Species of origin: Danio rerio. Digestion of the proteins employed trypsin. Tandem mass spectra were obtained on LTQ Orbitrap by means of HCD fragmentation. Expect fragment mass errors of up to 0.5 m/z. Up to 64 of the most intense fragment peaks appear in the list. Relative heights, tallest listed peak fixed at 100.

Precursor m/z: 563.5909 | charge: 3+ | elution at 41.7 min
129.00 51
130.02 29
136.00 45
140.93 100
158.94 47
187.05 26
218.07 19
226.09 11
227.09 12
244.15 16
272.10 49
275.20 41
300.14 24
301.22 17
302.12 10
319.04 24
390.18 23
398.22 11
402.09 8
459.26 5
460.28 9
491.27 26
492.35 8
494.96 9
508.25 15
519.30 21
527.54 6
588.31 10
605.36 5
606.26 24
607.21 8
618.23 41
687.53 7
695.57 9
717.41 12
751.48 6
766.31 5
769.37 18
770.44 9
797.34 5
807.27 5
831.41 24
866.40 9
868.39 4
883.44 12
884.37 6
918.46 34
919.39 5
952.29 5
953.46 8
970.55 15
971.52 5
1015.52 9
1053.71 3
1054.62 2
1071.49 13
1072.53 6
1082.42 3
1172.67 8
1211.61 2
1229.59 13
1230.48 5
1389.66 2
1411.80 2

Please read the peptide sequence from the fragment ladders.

Taking the precursor at m/z 563.5909 with its charge of 3+, we get a neutral mass of 1687.751 Da.

Start at 19.018 (water plus a proton) and follow the y series from the C-terminus:
y2 275.20: +256.18 = maybe K/Q + K/Q
y3 390.18: +114.98 = D
y4 491.27: +101.09 = T
y5 606.26: +114.99 = D
y6 769.37: +163.11 = Y
y7 883.44: +114.07 = N
y8 970.55: +87.11 = S
y9 1071.49: +100.94 = T
y10 1172.67: +101.18 = T
y11 1229.59: +56.92 = G
y12 1389.66: +160.07 = C(+57.02)
Subtracting the last y ion from MH+: 299.10 = a gap consistent with L/I + W

b series (read from the N-terminus; start 1.007, a proton):
b2 300.14: +299.13 = a gap consistent with L/I + W
b3 460.28: +160.14 = C(+57.02)
b5 618.23: +157.95 = a gap consistent with A + S, or G + T

From these steps alone: <gap 299.13>C[Carbamidomethyl]GTTSNYDTD<gap 256.18>.

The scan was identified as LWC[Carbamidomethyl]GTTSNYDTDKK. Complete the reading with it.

299.13 = LW (calculated 299.163)
256.18 = KK (calculated 256.190)
The peptide's calculated mass is 1687.751 Da.

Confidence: 0.99
What each peak is: {"275.20": "y2", "390.18": "y3", "491.27": "y4", "606.26": "y5", "769.37": "y6", "883.44": "y7", "970.55": "y8", "1071.49": "y9", "1172.67": "y10", "1229.59": "y11", "1389.66": "y12", "695.57": "y12^2", "300.14": "b2", "460.28": "b3", "618.23": "b5", "129.00": "y1-H2O", "588.31": "y5-H2O", "751.48": "y6-H2O", "866.40": "y7-NH3", "953.46": "y8-NH3", "1211.61": "y11-H2O", "272.10": "a2", "136.00": "immonium Y", "158.94": "immonium W", "492.35": "y4 isotope", "607.21": "y5 isotope", "770.44": "y6 isotope", "884.37": "y7 isotope", "971.52": "y8 isotope", "1072.53": "y9 isotope", "1230.48": "y11 isotope"}